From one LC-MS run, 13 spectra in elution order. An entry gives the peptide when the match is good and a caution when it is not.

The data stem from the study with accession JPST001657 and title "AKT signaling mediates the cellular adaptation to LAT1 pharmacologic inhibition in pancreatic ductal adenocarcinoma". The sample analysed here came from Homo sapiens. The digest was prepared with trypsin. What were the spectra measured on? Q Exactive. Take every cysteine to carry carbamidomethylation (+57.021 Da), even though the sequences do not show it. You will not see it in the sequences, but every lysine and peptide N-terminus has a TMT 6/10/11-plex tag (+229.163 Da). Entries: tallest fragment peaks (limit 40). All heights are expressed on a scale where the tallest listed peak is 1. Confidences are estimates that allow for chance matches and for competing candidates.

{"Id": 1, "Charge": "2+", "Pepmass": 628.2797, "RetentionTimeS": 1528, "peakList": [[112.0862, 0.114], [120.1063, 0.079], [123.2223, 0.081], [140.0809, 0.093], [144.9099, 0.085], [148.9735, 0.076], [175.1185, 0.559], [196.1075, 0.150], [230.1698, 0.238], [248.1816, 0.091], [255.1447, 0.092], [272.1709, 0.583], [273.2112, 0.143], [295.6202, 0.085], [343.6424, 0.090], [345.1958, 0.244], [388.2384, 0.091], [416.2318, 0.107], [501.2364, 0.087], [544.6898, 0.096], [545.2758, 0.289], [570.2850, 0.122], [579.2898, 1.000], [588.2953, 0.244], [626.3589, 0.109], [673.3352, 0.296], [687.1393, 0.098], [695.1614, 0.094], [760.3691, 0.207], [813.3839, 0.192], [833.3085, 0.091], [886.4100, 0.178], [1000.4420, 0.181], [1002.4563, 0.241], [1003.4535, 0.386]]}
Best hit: DAEQSGS(ph)PR (confidence 99%)
Annotation:
579.2898	p-H3PO4++
272.1709	y2
175.1185	y1
673.3352	b4
545.2758	b3
345.1958	b1
230.1698	whole tag
760.3691	b5
813.3839	y8-H3PO4
886.4100	b7-H3PO4
112.0862	imm R-NH3
416.2318	b2
255.1447	y2-NH3
388.2384	a2

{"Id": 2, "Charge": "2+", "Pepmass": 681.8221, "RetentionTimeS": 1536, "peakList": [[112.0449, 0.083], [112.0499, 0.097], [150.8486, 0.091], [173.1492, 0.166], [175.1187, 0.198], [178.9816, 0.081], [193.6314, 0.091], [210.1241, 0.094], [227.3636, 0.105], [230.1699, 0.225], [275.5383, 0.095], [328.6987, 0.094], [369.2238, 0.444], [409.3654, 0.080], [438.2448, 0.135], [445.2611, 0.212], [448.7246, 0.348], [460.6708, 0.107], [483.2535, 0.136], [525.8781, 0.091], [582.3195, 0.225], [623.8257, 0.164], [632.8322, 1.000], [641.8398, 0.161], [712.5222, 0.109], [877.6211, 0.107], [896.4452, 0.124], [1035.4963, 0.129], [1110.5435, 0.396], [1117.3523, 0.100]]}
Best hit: SGAHSSAS(ph)PPR (confidence 98%)
Annotation:
632.8322	p-H3PO4++
369.2238	y3
448.7246	b8-H3PO4++
582.3195	b4
230.1699	whole tag
445.2611	b3
175.1187	y1
438.2448	y4-H3PO4
896.4452	b8-H3PO4

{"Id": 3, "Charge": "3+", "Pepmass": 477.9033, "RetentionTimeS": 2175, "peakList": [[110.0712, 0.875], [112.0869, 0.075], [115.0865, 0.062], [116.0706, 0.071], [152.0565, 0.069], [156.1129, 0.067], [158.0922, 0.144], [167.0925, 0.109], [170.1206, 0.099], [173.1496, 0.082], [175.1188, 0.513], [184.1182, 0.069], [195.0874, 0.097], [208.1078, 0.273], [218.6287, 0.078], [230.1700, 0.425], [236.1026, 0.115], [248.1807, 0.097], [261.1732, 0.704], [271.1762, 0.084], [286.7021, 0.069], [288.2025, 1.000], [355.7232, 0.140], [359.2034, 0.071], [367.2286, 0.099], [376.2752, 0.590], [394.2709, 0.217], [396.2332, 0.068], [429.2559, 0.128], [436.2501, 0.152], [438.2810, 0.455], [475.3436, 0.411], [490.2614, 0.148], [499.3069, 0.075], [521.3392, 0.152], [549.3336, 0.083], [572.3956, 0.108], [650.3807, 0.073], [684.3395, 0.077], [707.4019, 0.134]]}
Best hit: HS(ph)LTGHSDIR (confidence 95%); or HSLT(ph)GHSDIR (confidence 5%)
The peaks do not settle the modification site.
Annotation (best match):
288.2025	y2
110.0712	imm H
175.1188	y1
230.1700	whole tag
436.2501	b2-H3PO4
490.2614	y4
158.0922	y1-NH3
707.4019	b5-H3PO4
167.0925	int GH-CO
367.2286	b1
195.0874	int GH
271.1762	y2-NH3
549.3336	b3-H3PO4
218.6287	b2-H3PO4++
684.3395	y6
112.0869	imm R-NH3
650.3807	b4-H3PO4
184.1182	b1++

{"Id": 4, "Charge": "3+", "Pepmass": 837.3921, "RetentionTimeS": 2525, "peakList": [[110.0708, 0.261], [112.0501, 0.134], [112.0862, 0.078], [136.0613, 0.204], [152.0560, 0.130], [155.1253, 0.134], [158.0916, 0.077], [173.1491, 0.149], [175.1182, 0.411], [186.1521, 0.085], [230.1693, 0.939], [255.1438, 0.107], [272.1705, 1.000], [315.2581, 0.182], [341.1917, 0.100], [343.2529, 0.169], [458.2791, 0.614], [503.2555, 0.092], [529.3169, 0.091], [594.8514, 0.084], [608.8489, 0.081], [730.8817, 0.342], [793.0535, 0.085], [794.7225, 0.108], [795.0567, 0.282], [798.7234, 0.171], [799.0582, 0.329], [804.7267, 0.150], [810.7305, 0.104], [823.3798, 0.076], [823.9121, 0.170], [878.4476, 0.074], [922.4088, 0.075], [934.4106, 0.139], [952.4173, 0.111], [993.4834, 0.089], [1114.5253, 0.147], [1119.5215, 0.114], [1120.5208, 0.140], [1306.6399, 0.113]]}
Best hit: IDASKNEEDEGHSNSS(ph)PR (confidence 95%)
Annotation:
272.1705	y2
230.1693	whole tag
458.2791	b2
175.1182	y1
730.8817	b9++
110.0708	imm H
315.2581	a1
823.9121	b11++
343.2529	b1
804.7267	p-H3PO4+++
952.4173	y9-H3PO4
255.1438	y2-NH3
341.1917	y3-H3PO4
529.3169	b3
608.8489	b7++
112.0862	imm R-NH3
158.0916	y1-NH3
823.3798	y8-H3PO4

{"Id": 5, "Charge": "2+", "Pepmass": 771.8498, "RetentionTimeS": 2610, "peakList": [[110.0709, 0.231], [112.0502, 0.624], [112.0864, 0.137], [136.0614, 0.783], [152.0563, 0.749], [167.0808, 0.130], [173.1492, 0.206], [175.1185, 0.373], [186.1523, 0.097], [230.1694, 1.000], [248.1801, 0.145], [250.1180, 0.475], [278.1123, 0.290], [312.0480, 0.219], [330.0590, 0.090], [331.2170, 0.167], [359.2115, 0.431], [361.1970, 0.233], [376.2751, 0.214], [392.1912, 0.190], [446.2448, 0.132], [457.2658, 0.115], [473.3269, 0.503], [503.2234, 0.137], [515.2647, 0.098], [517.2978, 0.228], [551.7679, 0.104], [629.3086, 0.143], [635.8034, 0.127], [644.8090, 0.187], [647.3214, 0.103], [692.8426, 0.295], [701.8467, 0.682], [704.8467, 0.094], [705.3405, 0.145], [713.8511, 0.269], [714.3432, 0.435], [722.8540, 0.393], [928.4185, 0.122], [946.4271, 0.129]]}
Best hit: ESSNPS(ph)DRWR (confidence 98%)
Annotation:
230.1694	whole tag
359.2115	b1
722.8540	p-H3PO4++
175.1185	y1
361.1970	y2
517.2978	y3
331.2170	a1
629.3086	b4-H2O
112.0864	imm R-NH3
446.2448	b2
635.8034	b9-H3PO4++
928.4185	b7-H3PO4
647.3214	b4
515.2647	b3-H2O

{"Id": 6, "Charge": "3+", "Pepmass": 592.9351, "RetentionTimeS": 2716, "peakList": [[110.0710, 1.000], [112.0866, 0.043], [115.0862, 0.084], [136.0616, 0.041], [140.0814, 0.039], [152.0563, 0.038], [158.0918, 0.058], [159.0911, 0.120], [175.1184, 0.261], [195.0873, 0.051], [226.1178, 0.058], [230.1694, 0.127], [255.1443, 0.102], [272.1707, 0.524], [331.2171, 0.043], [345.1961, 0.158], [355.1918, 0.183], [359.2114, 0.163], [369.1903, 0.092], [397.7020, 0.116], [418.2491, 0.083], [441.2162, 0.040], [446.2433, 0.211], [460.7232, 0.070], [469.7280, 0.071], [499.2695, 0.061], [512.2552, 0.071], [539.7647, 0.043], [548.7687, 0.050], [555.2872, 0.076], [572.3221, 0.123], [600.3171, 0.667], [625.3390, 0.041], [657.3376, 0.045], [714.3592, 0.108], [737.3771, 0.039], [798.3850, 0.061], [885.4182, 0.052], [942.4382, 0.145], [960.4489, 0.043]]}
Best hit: DTPGHGSGWAET(ph)PR (confidence 99%)
Annotation:
110.0710	imm H
600.3171	b4
272.1707	y2
175.1184	y1
446.2433	b2
345.1961	b1
942.4382	y9-H3PO4
230.1694	whole tag
572.3221	a4
159.0911	imm W
397.7020	b6++
255.1443	y2-NH3
369.1903	b5++
418.2491	a2
555.2872	y5-H3PO4
469.7280	b8++
460.7232	b8-H2O++
798.3850	y7-H3PO4
158.0918	y1-NH3
885.4182	y8-H3PO4
195.0873	int GH
112.0866	imm R-NH3
441.2162	b7++
737.3771	b5

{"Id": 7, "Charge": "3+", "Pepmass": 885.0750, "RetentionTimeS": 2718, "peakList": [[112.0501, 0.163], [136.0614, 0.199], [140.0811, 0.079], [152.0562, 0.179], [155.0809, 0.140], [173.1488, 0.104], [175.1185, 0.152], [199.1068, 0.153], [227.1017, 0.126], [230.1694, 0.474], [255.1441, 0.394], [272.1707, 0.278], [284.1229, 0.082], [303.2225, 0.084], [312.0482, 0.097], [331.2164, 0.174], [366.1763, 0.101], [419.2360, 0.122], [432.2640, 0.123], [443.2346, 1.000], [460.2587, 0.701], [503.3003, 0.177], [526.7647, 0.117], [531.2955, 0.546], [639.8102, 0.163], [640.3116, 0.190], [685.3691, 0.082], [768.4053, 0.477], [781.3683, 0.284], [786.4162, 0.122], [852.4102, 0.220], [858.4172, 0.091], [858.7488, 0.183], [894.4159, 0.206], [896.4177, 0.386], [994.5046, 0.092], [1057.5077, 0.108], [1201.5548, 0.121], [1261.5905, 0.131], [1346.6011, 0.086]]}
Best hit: TEAPGT(ph)PEGPEPERPSPGDGNPR (confidence 99%)
Annotation:
443.2346	y4
460.2587	b2
531.2955	b3
768.4053	b6-H3PO4
230.1694	whole tag
255.1441	y2-NH3
896.4177	y9
781.3683	y15++
272.1707	y2
852.4102	p-H3PO4+++
894.4159	y17++
640.3116	y12++ isotope
503.3003	a3
331.2164	b1
639.8102	y12++
199.1068	int PE-CO
175.1185	y1
155.0809	int PG
1261.5905	y12-NH3
227.1017	int PE
432.2640	a2
526.7647	y10++
994.5046	b8-H3PO4
303.2225	a1
685.3691	b5
284.1229	int PEG

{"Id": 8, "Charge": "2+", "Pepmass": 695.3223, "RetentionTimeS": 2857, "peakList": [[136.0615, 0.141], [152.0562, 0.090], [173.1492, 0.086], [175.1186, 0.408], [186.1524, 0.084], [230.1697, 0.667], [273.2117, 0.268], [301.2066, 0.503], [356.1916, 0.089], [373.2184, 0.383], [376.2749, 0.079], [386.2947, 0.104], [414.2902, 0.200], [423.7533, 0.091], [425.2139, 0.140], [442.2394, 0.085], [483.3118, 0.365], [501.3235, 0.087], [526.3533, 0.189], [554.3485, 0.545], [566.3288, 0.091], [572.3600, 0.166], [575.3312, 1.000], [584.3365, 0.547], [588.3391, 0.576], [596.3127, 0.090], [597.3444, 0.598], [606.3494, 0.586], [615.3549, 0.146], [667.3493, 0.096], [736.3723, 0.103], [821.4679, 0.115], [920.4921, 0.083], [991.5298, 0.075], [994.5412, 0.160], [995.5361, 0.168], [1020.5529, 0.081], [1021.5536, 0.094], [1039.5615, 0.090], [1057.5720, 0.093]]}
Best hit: AISAPT(ph)S(ph)PTR (confidence 90%); or AIS(ph)APTS(ph)PTR (confidence 5%)
The peaks do not settle the modification site.
Annotation (best match):
230.1697	whole tag
554.3485	b4-H2O
301.2066	b1
175.1186	y1
373.2184	y3
483.3118	b3-H2O
273.2117	a1
414.2902	b2
572.3600	b4
386.2947	a2
356.1916	y3-NH3
501.3235	b3
442.2394	y4-H3PO4

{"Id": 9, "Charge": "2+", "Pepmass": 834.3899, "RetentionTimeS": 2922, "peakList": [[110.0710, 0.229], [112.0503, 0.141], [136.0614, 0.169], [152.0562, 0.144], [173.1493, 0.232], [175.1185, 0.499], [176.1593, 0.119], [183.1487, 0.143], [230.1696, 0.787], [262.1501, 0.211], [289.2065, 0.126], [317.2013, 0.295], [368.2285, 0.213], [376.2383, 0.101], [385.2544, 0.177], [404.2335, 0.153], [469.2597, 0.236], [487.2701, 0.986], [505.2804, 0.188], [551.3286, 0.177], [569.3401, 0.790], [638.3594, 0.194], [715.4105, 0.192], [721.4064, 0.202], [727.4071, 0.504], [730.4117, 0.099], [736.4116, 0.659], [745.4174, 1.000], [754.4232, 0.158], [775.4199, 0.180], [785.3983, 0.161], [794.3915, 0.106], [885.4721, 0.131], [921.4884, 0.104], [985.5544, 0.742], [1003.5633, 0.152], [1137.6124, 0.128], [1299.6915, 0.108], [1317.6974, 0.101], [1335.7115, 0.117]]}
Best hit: SST(ph)PLHS(ph)PSPIR (confidence 65%); or SST(ph)PLHSPS(ph)PIR (confidence 30%)
The peaks do not settle the modification site.
Annotation (best match):
487.2701	b3-H3PO4
569.3401	y5
230.1696	whole tag
985.5544	y9-H3PO4
175.1185	y1
317.2013	b1
110.0710	imm H
368.2285	y3-NH3
638.3594	y6-H3PO4
775.4199	y7-H3PO4
385.2544	y3
551.3286	y5-H2O
785.3983	p-H3PO4++
404.2335	b2
289.2065	a1
376.2383	a2

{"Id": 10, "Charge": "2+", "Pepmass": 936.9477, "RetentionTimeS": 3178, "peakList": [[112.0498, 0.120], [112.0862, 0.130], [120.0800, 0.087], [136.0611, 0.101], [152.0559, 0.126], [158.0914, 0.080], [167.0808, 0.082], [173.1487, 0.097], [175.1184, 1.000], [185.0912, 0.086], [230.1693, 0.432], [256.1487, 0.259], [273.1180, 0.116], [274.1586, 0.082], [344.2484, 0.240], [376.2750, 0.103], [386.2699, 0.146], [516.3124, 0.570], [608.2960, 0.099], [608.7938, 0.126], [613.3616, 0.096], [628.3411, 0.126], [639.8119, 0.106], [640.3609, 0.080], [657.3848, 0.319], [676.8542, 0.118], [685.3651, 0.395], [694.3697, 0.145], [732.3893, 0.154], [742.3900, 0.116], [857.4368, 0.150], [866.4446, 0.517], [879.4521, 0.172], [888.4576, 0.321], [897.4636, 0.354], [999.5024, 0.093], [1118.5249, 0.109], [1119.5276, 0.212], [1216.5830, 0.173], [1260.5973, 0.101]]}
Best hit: RTTS(ph)PSSDTDLLDR (confidence 55%); or RTT(ph)SPSSDTDLLDR (confidence 15%); or RT(ph)TSPSSDTDLLDR (confidence 15%); or something else (confidence 15%)
The peaks do not settle the modification site.
Annotation (best match):
175.1184	y1
516.3124	y4
230.1693	whole tag
657.3848	b4-H3PO4
732.3893	y6
386.2699	b1
112.0862	imm R-NH3
273.1180	y2-NH3
1118.5249	y10
158.0914	y1-NH3

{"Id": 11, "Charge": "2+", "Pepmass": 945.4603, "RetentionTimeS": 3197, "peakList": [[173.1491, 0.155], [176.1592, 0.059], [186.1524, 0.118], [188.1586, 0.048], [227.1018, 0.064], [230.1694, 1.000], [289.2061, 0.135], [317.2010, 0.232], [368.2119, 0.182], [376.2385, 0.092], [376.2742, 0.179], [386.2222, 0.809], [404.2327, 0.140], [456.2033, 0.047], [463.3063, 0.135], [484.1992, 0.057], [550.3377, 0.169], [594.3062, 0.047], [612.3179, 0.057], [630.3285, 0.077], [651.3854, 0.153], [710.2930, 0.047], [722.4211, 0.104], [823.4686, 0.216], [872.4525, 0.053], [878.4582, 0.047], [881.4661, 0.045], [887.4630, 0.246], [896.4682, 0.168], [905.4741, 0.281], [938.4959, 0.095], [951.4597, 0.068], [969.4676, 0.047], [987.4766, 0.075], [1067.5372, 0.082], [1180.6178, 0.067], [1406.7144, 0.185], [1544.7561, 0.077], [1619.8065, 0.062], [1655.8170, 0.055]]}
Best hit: SS(ph)PELEDTATSSK (confidence 99%)
Annotation:
230.1694	whole tag
386.2222	b2-H3PO4
317.2010	b1
823.4686	y6
1406.7144	y11
376.2742	y1
550.3377	y3
896.4682	p-H3PO4++
651.3854	y4
289.2061	a1
463.3063	y2
722.4211	y5
938.4959	y7
1067.5372	y8
1180.6178	y9
227.1018	int PE
612.3179	b4-H3PO4
484.1992	b2
456.2033	a2
710.2930	b4
969.4676	b7-H3PO4

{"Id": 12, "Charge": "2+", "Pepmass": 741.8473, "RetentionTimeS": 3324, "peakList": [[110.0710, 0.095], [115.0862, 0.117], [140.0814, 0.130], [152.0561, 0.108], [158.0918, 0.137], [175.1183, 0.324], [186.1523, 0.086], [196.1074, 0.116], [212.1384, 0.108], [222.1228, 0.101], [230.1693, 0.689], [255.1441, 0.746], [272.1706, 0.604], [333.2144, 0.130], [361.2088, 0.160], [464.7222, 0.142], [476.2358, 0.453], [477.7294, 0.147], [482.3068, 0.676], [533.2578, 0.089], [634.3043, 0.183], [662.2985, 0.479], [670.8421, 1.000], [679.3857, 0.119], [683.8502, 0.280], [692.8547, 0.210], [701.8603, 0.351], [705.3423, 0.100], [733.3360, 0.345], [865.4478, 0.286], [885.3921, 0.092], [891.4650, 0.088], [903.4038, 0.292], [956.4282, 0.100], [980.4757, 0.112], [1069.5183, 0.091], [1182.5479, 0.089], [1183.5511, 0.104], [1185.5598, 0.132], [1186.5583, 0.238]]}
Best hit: MDGEATS(ph)PLPR (confidence 90%); or MDGEAT(ph)SPLPR (confidence 5%)
The peaks do not settle the modification site.
Annotation (best match):
255.1441	y2-NH3
230.1693	whole tag
482.3068	y4
272.1706	y2
662.2985	b4
476.2358	b2
733.3360	b5
175.1183	y1
903.4038	b7-H3PO4
692.8547	p-H3PO4++
634.3043	a4
361.2088	b1
158.0918	y1-NH3
333.2144	a1
705.3423	a5
533.2578	b3

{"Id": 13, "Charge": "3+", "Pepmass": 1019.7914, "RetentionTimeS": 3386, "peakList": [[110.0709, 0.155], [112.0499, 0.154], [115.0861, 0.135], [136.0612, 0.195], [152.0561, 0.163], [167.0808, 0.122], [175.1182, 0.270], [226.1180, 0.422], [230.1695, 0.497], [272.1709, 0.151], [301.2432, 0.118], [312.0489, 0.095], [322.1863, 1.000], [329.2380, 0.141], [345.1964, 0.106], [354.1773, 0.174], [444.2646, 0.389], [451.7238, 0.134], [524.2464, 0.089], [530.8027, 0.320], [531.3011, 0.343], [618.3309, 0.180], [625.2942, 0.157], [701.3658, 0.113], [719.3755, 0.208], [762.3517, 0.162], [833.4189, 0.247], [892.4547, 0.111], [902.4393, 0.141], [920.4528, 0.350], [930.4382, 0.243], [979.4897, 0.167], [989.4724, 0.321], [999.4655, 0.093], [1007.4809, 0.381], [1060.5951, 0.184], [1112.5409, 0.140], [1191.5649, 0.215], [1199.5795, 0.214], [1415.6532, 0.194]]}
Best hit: VDSSTNSSPSPQQSESLS(ph)PAHTSDFR (confidence 99%)
Annotation:
322.1863	y2
230.1695	whole tag
226.1180	int PQ
444.2646	b2
1007.4809	b8
920.4528	b7
531.3011	b3
989.4724	b8-H2O
175.1182	y1
833.4189	b6
930.4382	y8
1191.5649	b10
1199.5795	y11-H3PO4
719.3755	b5
1415.6532	y13-H3PO4
618.3309	b4
354.1773	int PQQ
979.4897	a8
762.3517	y6
625.2942	y5
110.0709	imm H
329.2380	b1
902.4393	b7-H2O
1112.5409	y10-H3PO4
301.2432	a1
701.3658	b5-H2O
892.4547	a7
999.4655	y9-H3PO4
524.2464	y4